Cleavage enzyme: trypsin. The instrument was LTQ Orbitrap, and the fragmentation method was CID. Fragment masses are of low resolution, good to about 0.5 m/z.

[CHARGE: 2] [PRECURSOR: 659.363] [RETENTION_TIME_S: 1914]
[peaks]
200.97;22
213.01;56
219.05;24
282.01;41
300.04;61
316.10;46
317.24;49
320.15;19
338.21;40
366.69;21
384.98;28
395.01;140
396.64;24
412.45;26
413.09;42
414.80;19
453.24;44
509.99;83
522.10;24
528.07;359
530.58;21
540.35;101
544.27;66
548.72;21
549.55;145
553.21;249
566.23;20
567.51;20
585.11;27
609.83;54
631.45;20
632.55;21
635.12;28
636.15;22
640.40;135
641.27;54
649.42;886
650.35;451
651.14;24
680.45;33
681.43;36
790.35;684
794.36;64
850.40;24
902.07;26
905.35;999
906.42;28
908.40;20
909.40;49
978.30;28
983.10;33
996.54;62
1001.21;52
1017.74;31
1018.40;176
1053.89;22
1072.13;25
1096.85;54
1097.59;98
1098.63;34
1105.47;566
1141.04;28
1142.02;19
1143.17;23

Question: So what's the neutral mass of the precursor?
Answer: From (m/z − 1.00728) × 2 we get 1316.711 Da.

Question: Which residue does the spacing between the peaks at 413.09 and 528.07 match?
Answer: The match is aspartate (D): gap 114.98, residue mass 115.03.

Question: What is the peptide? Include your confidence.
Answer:
* VLSIDPYNVAAR (99%)

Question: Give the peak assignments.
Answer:
| m/z | ion |
|---|---|
| 213.01 | b2 |
| 282.01 | b3-H2O |
| 395.01 | b4-H2O |
| 413.09 | b4 |
| 453.24 | y8 2+ |
| 509.99 | y9 2+ or b5-H2O |
| 528.07 | b5 |
| 553.21 | y10 2+ |
| 609.83 | y11 2+ |
| 790.35 | y7 |
| 905.35 | y8 |
| 906.42 | y8 iso1 |
| 1018.40 | y9 |
| 1105.47 | y10 |

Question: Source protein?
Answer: Type II and III secretion system protein (Amuc_1098, B2UR39), residues 210 to 221.

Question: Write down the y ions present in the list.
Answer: y7, y8, y9, y10 and y11.